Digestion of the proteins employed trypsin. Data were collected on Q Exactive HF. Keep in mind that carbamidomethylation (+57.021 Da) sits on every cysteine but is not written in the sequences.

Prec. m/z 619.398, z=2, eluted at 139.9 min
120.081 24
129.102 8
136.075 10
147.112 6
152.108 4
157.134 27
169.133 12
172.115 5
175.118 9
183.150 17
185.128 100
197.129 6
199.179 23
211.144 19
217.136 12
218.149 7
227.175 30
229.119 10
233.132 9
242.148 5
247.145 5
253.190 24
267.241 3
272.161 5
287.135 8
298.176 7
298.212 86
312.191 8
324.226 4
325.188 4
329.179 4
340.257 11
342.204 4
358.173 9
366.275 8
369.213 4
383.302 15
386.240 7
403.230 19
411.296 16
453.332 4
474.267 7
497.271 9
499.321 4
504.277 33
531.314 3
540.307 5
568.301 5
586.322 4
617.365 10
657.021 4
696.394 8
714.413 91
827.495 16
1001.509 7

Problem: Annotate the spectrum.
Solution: {"y1 +K": 147.112, "y2 +A": 218.149, "y4 +GQ": 403.230, "y5 +T": 504.277, "y6 +L": 617.365, "y7 +P": 714.413, "y8 +L": 827.495, "b2 +IA": 185.128, "b3 +L": 298.212, "b4 +L": 411.296, "y1-H2O": 129.102, "y3-NH3": 329.179, "a2": 157.134, "a4": 383.302, "int LP-CO": 183.150, "int LL-CO": 199.179, "int LP": 211.144, "int LL": 227.175, "int LTG": 272.161, "int TGQ": 287.135, "int PLT": 312.191, "int LLP": 324.226, "int LLL": 340.257, "int TGQA": 358.173, "int PLTG": 369.213, "int PLTGQ": 497.271}

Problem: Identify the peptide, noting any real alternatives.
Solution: IALLLPLTGQAK
Probability: 99%
Close rivals: nothing close